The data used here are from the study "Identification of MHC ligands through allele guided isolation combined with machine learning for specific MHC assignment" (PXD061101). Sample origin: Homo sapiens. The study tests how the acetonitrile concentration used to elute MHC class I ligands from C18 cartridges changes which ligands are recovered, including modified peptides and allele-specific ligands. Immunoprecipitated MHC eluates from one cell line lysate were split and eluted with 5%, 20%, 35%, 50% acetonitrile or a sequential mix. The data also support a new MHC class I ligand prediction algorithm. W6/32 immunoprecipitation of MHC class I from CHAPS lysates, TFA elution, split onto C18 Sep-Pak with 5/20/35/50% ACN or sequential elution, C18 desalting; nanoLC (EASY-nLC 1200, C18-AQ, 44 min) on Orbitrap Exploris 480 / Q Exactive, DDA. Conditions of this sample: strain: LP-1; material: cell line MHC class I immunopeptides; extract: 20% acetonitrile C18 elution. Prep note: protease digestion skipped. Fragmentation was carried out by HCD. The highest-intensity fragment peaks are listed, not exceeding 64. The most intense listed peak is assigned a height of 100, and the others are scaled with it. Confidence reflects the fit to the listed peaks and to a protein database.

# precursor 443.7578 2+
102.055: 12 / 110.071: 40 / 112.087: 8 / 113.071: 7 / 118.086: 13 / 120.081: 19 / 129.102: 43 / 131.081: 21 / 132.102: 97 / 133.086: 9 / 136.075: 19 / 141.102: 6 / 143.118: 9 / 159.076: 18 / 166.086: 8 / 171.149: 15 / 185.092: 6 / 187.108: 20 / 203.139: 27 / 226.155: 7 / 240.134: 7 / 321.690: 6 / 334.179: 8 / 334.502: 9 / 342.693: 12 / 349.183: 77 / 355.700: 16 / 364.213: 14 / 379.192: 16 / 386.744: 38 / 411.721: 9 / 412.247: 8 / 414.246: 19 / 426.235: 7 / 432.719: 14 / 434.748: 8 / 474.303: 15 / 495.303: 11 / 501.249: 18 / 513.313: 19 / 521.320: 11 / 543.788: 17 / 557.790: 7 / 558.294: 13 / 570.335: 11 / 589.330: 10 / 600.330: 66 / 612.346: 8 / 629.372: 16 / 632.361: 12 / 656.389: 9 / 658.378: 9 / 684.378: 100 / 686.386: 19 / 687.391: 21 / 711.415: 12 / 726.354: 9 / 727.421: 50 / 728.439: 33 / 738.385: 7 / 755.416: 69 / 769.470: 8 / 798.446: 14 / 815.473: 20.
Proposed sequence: ASVRVGNAL
Certainty: 99%
Next best: nothing close
PTMs: none | Molecular formula: C37H67N13O12 | Monoisotopic mass: 885.5032 Da | Backbone bonds with an ion: 8 of 8 | Source protein: Multidrug and toxin extrusion protein 1 (SLC47A1, Q96FL8) | Taxon: Homo sapiens | Neutral mass: 885.501 Da | Residues whose order the peaks leave open: none
Ion assignments: 684.378 = b(7) | 132.102 = y(1) | 755.416 = b(8) | 727.421 = a(8) | 728.439 = y(7) | 203.139 = y(2) | 131.081 = a(2) | 815.473 = y(8) | 187.108 = int SV | 414.246 = b(4) | 513.313 = b(5) | 159.076 = b(2) | 629.372 = y(6) | 798.446 = y(8)-NH3 | 711.415 = y(7)-NH3 | 342.693 = b(7)++ | 570.335 = b(6) | 495.303 = b(5)-H2O | 434.748 = precursor-H2O++ | 612.346 = y(6)-NH3 | 334.179 = b(7)-NH3++ | 112.087 = imm(R-NH3) | 738.385 = b(8)-NH3 | 240.134 = b(3)-H2O